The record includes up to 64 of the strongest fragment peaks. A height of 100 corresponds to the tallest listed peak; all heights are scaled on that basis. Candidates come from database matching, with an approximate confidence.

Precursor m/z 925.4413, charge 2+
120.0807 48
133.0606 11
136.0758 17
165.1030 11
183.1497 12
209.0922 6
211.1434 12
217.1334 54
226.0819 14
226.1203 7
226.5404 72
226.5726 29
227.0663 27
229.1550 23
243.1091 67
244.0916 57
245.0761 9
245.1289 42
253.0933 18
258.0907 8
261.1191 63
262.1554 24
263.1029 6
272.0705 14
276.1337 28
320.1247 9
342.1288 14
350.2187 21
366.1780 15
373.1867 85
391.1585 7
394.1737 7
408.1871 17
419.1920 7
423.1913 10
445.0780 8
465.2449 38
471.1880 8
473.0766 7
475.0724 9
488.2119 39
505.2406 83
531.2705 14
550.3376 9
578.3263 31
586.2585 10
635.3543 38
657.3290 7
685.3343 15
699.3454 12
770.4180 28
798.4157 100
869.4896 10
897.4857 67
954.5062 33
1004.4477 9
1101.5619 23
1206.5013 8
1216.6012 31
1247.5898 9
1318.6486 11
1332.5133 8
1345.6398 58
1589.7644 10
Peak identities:
y1 +N 133.0606
y2 +Q 261.1191
y3 +F 408.1871
y4 +P 505.2406
b3 +VLH 350.2187
b4 +D 465.2449
b5 +L 578.3263
b6 +G 635.3543
b7 +Y 798.4157
b8 +V 897.4857
b9 +G 954.5062
b10 +F 1101.5619
b11 +D 1216.6012
b12 +E 1345.6398
b14 +PF 1589.7644
y2-18 243.1091
y2-17 244.0916
y3-17 391.1585
y4-17 488.2119
a5 550.3376
a7 770.4180
a8 869.4896
int. PF-28 217.1334
int. DE-18 227.0663
int. DE 245.0761
int. PF 245.1289
int. HD 253.0933
int. FD 263.1029
int. FQ 276.1337
int. GFD 320.1247
int. DEP 342.1288
int. LHD 366.1780
int. PFQ 373.1867
int. VGFD 419.1920
Imm-F 120.0807
Imm-Y 136.0758
Sequences that fit: {"VLHDLGYVGFDEPFQN": "99%"}
Modified residues: none
Chemical formula: C86H120N20O26
Calculated monoisotopic mass: 1848.8683 Da
Share of listed intensity explained: 76%
Backbone bonds with an ion: 13 of 15
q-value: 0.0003
Specificity: one end was not made by the enzyme

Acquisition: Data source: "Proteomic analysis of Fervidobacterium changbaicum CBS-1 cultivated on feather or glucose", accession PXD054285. The sample material stems from Fervidobacterium changbaicum. Experimental condition: strain: CBS-1; genome: CP026721. The peptides come from proteins digested with trypsin. Mass spectrometer: Orbitrap Exploris 480.